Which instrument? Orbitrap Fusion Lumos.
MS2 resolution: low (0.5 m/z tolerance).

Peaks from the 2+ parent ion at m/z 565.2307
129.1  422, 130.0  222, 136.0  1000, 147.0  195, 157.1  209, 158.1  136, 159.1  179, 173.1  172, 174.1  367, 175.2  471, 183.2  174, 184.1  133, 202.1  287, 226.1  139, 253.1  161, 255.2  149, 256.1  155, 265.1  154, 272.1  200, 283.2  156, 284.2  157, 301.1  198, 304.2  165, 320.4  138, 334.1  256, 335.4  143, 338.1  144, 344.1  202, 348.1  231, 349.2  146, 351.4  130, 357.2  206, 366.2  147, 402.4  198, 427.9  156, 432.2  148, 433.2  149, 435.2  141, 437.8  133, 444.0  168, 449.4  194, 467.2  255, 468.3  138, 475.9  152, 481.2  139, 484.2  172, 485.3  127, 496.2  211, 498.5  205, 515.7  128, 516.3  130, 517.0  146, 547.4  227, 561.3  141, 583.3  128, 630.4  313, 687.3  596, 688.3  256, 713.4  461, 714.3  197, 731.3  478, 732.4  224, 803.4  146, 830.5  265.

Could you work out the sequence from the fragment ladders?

The precursor at m/z 565.2307, charge 2+, has a neutral mass of 1128.447 Da.

y ladder, starting at 19.018 for water plus a proton, read from the C-terminus:
y1 175.2: +156.2 = R
y2 304.2: +129.0 = E
y3 433.2: +129.0 = E
y4 561.3: +128.1 = K/Q
What remains between the final y ion and the whole peptide (MH+)? 568.2 = a gap of unknown composition

We read the b series from the N-terminus, starting from a proton (1.007):
b2 202.1: +201.1 = maybe N + S; order not shown
b3 301.1: +99.0 = V
b4 402.4: +101.3 = T

The complement of y 561.3 lies 166.8 from b 402.4: a gap of unknown composition

Reading, N- to C-terminus: {201.1}VT{166.8}(K/Q)EER (unresolved stretches are given as masses).

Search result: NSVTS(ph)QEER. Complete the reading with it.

- NS: calculated 201.075, observed 201.1
- S(ph): calculated 166.998, observed 166.8
The peptide's calculated mass is 1128.445 Da.

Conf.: fairly confident, 90%
Alternative assignments: NSVT(ph)SQEER [doubtful, 5%]
Peak identities (best match): 175.2 (y1) | 304.2 (y2) | 433.2 (y3) | 561.3 (y4) | 202.1 (b2) | 301.1 (b3) | 402.4 (b4) | 157.1 (y1-H2O) | 630.4 (y5-H3PO4) | 731.3 (y6-H3PO4) | 830.5 (y7-H3PO4) | 283.2 (b3-H2O) | 284.2 (b3-NH3) | 174.1 (a2) | 516.3 (precursor-H3PO4++) | 732.4 (y6-H3PO4 isotope)